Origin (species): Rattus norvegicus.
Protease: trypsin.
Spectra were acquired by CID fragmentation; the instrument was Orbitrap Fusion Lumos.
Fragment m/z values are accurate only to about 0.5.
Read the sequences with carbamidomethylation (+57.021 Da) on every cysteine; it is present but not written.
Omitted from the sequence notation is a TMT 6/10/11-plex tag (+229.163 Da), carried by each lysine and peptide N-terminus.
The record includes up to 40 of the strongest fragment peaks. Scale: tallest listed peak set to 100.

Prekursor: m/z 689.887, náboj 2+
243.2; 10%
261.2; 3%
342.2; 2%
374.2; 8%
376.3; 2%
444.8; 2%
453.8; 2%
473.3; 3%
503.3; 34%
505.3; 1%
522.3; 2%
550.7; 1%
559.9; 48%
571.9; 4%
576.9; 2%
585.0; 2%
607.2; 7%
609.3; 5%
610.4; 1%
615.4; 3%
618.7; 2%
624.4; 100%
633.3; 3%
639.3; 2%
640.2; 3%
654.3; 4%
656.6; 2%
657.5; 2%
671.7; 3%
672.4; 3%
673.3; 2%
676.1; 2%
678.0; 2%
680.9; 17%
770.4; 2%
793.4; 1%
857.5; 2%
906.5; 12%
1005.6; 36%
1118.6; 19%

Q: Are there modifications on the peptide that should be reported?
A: No modifications to list.

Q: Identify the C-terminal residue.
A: It is leucine or isoleucine (L/I).

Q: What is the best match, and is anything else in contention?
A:
* EYSPSLVLEL [very high, 99%]

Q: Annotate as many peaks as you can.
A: 261.2: y2; 374.2: y3; 473.3: y4; 770.4: y7; 522.3: b2; 609.3: b3; 793.4: b5; 906.5: b6; 1005.6: b7; 1118.6: b8; 243.2: y2-H2O; 680.9: prec-H2O^2+; 610.4: b3 13C

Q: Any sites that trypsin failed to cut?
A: There are none.